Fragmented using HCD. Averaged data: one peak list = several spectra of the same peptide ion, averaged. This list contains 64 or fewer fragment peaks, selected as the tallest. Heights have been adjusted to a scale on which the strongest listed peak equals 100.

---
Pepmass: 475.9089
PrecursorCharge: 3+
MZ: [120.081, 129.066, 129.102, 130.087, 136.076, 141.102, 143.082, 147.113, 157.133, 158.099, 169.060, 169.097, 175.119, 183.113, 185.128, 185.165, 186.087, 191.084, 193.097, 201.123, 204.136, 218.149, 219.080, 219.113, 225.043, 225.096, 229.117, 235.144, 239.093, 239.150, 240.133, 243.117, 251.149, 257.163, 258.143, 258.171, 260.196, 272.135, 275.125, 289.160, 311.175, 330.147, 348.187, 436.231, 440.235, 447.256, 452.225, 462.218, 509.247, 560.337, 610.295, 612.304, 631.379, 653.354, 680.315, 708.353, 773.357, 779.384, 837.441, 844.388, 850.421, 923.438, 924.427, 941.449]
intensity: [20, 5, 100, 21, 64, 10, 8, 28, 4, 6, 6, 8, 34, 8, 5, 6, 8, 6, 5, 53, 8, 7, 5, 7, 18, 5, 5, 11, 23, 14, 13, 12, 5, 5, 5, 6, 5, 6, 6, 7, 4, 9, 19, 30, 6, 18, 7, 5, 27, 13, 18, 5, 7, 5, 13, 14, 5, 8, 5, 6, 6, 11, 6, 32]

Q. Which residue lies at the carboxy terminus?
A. Arginine, R.

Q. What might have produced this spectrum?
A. DLQKPAYTGYNR (confident)

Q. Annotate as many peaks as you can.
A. [(136.076, "imm. Y"), (175.119, "y1"), (201.123, "a2"), (229.117, "b2"), (272.135, "y2-NH3"), (289.160, "y2"), (452.225, "y3"), (462.218, "y8-H2O 2+"), (509.247, "y4"), (610.295, "y5"), (653.354, "b6"), (773.357, "y6"), (844.388, "y7"), (923.438, "y8-H2O"), (924.427, "y8-NH3"), (941.449, "y8")]

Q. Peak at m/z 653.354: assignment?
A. Ion b6 is the peak at m/z 653.354: the first 6 residues (DLQKPA), charge 1+.

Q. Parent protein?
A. Uncharacterized protein YbiI (ybiI, P41039), residues 68 to 79.

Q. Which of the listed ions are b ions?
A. b2 and b6.